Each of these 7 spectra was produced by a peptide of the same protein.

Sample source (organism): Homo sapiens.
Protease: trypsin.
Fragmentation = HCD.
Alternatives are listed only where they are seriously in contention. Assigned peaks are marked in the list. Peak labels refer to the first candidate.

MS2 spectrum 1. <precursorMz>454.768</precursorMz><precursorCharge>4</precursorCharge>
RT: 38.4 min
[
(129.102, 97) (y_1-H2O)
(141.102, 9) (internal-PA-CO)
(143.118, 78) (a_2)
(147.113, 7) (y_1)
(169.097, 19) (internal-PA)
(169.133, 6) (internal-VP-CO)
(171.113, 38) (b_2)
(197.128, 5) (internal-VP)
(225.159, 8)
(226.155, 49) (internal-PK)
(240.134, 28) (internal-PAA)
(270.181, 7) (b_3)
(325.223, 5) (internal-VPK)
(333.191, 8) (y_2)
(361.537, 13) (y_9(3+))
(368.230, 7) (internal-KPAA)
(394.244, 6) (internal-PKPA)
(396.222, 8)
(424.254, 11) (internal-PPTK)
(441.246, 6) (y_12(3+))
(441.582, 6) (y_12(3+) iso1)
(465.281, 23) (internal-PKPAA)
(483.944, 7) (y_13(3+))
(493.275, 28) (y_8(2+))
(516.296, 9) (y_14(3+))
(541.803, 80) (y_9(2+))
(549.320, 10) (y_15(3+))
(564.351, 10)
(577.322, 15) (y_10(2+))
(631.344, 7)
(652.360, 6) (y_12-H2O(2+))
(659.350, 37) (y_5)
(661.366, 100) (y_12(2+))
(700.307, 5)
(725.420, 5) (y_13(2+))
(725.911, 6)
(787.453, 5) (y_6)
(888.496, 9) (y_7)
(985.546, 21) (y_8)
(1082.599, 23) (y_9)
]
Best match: GLVPKPAAPPTKPTQWK
Estimated probability: 0.99
Lower-ranked matches: n/a

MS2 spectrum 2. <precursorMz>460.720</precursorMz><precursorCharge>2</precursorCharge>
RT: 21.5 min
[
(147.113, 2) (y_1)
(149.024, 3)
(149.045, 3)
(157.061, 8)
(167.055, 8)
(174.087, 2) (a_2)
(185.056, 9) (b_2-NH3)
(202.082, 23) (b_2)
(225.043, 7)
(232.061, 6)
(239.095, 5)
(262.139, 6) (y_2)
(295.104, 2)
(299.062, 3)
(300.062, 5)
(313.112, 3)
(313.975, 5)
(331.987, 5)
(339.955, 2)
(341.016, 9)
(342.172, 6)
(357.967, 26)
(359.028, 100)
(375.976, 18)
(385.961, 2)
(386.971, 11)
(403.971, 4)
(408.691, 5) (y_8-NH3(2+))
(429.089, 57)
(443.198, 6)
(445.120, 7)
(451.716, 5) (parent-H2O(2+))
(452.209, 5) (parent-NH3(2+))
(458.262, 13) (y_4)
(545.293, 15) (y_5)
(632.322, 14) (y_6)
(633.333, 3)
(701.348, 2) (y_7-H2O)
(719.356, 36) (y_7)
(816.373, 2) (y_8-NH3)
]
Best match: SNSSSPVDK
Estimated probability: 0.99
Lower-ranked matches: n/a

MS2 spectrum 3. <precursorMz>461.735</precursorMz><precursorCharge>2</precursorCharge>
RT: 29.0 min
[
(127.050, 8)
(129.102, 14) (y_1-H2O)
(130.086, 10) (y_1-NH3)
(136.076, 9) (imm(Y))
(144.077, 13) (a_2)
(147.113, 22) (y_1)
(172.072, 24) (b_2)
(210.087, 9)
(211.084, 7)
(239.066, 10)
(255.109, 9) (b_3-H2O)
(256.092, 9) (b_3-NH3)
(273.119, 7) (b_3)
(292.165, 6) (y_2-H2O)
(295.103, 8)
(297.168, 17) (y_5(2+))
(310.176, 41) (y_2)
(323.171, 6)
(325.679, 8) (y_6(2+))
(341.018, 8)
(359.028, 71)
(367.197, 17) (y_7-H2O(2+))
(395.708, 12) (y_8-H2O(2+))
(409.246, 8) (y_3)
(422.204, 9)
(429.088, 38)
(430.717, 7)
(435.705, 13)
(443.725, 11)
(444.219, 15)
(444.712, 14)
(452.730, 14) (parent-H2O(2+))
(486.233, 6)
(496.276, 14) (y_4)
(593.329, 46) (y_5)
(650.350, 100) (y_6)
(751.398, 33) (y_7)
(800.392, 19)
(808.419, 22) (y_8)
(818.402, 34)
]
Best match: NGTGPSVYK
Estimated probability: 0.99
Lower-ranked matches: n/a

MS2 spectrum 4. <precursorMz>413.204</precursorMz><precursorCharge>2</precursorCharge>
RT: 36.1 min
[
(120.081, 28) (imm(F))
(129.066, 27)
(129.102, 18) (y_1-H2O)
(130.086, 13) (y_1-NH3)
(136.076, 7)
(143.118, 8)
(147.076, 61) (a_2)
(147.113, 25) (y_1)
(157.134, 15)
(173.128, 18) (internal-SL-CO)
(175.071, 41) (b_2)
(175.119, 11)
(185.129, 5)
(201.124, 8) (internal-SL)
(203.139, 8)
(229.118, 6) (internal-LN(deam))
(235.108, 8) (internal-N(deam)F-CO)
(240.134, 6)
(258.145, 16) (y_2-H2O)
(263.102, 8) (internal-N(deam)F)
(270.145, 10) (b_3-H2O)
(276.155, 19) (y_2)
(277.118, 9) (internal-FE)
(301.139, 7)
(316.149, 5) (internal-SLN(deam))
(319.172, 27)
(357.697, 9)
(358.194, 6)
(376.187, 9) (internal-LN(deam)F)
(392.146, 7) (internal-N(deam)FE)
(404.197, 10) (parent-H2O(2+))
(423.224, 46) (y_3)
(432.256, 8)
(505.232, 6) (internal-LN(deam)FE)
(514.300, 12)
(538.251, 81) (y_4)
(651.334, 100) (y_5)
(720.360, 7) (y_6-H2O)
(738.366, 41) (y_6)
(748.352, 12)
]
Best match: SSLN(deam)FEK
Estimated probability: 0.99
Lower-ranked matches: n/a

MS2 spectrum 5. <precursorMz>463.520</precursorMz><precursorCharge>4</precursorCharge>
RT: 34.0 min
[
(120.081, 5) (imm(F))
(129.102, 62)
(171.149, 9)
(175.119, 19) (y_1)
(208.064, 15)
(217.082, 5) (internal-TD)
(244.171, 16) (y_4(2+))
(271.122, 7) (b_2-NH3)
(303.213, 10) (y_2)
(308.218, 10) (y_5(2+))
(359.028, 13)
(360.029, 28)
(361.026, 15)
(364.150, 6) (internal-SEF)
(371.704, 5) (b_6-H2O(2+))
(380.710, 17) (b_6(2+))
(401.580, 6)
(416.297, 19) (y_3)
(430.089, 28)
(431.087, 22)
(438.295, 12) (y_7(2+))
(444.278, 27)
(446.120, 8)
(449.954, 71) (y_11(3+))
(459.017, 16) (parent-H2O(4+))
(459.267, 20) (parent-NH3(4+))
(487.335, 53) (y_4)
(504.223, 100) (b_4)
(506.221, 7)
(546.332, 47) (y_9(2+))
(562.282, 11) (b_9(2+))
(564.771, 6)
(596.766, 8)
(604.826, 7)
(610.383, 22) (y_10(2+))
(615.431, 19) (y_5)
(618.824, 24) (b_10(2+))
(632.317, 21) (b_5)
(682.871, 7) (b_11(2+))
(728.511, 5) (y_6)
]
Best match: MRTDKKSEFLKALKR
Estimated probability: 0.99
Lower-ranked matches: n/a

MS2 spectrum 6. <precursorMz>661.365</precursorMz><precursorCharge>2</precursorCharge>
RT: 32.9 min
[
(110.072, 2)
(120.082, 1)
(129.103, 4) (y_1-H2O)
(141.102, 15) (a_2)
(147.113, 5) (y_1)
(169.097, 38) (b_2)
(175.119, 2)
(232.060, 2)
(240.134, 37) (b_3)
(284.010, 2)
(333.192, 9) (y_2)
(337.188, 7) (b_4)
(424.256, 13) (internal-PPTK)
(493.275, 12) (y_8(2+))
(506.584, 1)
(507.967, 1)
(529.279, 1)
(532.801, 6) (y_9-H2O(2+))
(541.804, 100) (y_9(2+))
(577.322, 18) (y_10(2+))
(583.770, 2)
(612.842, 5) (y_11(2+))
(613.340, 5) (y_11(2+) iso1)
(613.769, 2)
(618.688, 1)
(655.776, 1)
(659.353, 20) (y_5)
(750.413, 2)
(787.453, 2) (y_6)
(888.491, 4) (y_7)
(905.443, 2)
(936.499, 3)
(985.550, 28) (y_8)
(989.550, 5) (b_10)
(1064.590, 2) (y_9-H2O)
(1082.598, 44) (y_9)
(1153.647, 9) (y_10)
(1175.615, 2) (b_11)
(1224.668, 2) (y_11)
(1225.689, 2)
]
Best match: PAAPPTKPTQWK
Estimated probability: 0.99
Lower-ranked matches: n/a

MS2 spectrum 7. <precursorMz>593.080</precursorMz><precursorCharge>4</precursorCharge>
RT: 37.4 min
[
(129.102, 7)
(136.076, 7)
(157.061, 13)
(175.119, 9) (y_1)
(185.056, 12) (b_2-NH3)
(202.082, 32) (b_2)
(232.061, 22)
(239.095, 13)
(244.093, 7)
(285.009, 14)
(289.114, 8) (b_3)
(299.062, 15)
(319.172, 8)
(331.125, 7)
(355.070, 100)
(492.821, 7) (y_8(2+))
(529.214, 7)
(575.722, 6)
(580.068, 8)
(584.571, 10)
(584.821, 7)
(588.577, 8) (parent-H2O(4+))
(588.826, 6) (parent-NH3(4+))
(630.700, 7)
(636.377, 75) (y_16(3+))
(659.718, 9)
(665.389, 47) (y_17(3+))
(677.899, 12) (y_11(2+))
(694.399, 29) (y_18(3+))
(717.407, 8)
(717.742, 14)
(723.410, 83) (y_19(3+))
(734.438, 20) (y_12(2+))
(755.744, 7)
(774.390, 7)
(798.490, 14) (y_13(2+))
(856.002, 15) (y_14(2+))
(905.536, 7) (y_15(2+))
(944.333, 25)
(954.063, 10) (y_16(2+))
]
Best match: SNSSSPVDKLNQQPRLTKLTR
Estimated probability: 0.99
Lower-ranked matches: n/a

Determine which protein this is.
Vasculin (GPBP1, Q86WP2).

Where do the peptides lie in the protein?
SSLNFEK (22-28), NGTGPSVYK (201-209), GLVPKPAAPPTKPTQWK (210-226), PAAPPTKPTQWK (215-226), SNSSSPVDK (272-280), SNSSSPVDKLNQQPRLTKLTR (272-292), MRTDKKSEFLKALKR (293-307).

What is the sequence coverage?
Of 473 residues, they cover 69 (15%).